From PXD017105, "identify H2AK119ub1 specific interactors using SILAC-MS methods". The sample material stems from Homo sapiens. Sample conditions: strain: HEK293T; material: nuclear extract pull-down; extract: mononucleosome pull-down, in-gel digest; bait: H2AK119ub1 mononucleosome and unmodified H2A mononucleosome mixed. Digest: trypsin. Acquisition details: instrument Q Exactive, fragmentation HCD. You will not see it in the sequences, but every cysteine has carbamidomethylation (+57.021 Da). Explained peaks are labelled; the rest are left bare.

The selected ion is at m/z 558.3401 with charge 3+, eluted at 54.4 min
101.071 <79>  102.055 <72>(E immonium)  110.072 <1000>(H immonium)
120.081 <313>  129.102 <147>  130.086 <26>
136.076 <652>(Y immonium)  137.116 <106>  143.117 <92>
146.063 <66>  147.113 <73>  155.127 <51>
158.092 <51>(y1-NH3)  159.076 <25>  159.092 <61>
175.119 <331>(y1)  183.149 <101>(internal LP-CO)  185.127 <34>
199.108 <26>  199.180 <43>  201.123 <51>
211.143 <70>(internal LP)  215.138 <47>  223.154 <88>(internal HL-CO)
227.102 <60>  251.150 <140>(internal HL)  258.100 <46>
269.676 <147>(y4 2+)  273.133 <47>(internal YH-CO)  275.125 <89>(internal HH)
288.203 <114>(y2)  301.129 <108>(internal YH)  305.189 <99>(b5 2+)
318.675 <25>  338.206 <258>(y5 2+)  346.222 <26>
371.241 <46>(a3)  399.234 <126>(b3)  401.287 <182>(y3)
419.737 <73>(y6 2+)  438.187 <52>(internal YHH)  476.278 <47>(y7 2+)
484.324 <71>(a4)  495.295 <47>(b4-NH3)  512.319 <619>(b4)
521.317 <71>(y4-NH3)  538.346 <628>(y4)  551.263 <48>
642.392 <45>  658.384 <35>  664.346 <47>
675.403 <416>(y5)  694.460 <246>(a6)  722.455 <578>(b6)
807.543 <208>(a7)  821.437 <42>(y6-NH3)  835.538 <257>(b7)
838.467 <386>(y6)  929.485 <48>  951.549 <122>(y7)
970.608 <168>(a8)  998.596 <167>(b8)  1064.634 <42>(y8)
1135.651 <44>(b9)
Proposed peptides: {"RELLPLIYHHLLR": "99%"}
Formula: C79H129N23O17
Explained intensity: 83%
Cleavages seen: 10 of 12
From protein: Treacle protein (TCOF1, Q13428)
Observed mass: 1671.998 Da
Order not fixed by the main ion series: R1-L3